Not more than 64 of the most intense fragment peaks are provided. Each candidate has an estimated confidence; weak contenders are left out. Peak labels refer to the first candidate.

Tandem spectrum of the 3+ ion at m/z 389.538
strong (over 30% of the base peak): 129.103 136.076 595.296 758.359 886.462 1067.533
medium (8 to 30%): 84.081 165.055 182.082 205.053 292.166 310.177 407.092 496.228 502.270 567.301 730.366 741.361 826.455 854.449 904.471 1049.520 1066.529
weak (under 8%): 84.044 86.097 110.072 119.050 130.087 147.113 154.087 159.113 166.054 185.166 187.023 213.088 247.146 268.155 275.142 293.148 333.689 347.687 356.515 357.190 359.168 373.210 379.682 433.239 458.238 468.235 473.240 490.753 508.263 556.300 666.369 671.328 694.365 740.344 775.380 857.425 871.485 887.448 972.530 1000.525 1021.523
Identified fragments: imm(K-NH3) at 84.081, imm(H) at 110.072, imm(Y) at 136.076, a2 at 159.113, y1 at 182.082, y2-H2O at 292.166, y2-NH3 at 293.148, y2 at 310.177, b6^2+ at 347.687, y8^3+ at 356.515, internal SDR at 359.168, y6^2+ at 433.239, b4 at 458.238, y3 at 473.240, y7^2+ at 490.753, internal SDRH at 496.228, internal DRHV at 508.263, internal RHVY at 556.300, a5 at 567.301, b5 at 595.296, a6 at 666.369, b6 at 694.365, b7 at 857.425, y8-H2O at 1049.520, y8 at 1067.533
Assignment: VSDRHVYKY
ID confidence: almost certain, 99%
Also possible: none in contention
Molecular formula: C53H79N15O15
Calculated mass: 1165.5880 Da
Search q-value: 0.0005
Precursor neutral mass: 1165.592 Da

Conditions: The sample analysed here came from Homo sapiens. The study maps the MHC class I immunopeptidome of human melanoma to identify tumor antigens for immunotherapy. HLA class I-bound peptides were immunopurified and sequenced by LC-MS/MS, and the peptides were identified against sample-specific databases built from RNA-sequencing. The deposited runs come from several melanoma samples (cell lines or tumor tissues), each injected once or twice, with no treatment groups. Experimental condition: extract: MHC class I immunoprecipitated peptides. No protease was added before measurement. Acquisition was done on orbitrap.